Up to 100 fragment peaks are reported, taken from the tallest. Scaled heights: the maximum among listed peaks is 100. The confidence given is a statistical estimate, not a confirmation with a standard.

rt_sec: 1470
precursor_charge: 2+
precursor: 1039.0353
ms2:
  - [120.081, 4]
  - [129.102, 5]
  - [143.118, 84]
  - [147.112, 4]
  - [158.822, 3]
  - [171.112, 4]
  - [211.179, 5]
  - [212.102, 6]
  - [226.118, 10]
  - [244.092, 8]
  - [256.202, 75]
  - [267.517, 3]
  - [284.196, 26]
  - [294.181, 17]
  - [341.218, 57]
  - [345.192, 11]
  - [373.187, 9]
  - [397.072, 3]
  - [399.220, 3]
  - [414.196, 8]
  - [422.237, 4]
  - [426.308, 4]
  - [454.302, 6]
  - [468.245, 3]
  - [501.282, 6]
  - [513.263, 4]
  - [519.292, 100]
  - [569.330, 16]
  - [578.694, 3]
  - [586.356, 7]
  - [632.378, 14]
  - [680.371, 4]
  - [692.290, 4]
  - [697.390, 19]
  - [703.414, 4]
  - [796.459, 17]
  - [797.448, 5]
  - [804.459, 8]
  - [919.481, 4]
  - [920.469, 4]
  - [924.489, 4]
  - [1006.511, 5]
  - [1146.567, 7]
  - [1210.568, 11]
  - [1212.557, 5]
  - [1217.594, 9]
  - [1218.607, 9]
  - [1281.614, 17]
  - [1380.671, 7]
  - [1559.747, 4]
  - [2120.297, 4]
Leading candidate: (cam)-IIGLDQVAGM(ox)SDTALPGAFK, 0.90
PTMs: carbamidomethylation on the N-terminus and oxidation on M10
Chemical formula: C91H149N23O30S
Error: -0.0 ppm
Share of listed intensity explained: 84%
Bonds covered: 17 of 19
Source protein: Myosin-9 (PAL_GLEAN10015410, L5KG11)
Neutral mass: 2076.056 Da
Interpreted peaks: immonium F 120.08 | y1-H2O 129.10 | a1 143.12 | y1 147.11 | b1 171.11 | int(PGA) 226.12 | int(DQ) 244.09 | a2 256.20 | b2 284.20 | y2 294.18 | b3 341.22 | int(PGAF) 373.19 | int(IGLD) 399.22 | int(GLDQ) 414.20 | y4 422.24 | a4 426.31 | b4 454.30 | y5 519.29 | b5 569.33 | y6 632.38 | b6-NH3 680.37 | b6 697.39 | y7 703.41 | b7 796.46 | y8 804.46 | y9 919.48 | y10 1006.51 | y12 1210.57 | y13 1281.61 | y14 1380.67

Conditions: The sample originates from Pteropus alecto. The study asks whether bat cells use antiviral RNA interference and how Dicer and pattern-recognition receptors such as RIG-I engage viral double-stranded RNA. Bat kidney cells (PaKi) were infected with Sindbis virus, and dsRNA-bound proteins were pulled down with the J2 anti-dsRNA antibody or control IgG, in triplicate, for proteomic comparison. Sample conditions: strain: PaKi (bat kidney cell line); material: cell lysate immunoprecipitate; treatment: Sindbis virus (SINV-GFP) infection; dose: MOI 0.5; time: 24 h post infection; extract: J2 anti-dsRNA antibody pull-down. Enzymatic digestion was performed using trypsin. Peptides were fragmented with HCD and the spectra were recorded on Q Exactive HF.